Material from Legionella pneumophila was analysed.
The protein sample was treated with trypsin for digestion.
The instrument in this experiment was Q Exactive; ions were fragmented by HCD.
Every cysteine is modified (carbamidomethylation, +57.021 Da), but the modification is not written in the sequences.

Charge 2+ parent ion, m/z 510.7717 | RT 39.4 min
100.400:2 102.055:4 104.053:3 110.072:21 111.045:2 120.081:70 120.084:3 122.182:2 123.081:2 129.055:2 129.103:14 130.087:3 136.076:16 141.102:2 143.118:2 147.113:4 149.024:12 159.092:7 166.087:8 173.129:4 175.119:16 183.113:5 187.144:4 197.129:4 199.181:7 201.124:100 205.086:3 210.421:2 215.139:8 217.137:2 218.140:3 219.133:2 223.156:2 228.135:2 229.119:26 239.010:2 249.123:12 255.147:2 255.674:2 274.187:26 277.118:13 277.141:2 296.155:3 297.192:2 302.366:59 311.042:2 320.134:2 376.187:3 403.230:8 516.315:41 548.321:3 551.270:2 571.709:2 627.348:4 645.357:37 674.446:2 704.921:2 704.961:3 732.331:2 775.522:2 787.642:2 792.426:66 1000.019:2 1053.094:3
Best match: DLFEIEVR (confidence 99%)
Modifications: none
Molecular formula: C46H73N11O15
Monoisotopic mass: 1019.5288 Da
Explained intensity: 63%
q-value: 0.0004
Species: Legionella pneumophila
Neutral mass: 1019.529 Da
Marked peaks:
mz,ion
102.055,immonium E
120.081,immonium F
175.119,y1
201.124,a2
229.119,b2
249.123,int. FE-CO
274.187,y2
277.118,int. FE
376.187,b3
403.230,y3
516.315,y4
627.348,y5-H2O
645.357,y5
792.426,y6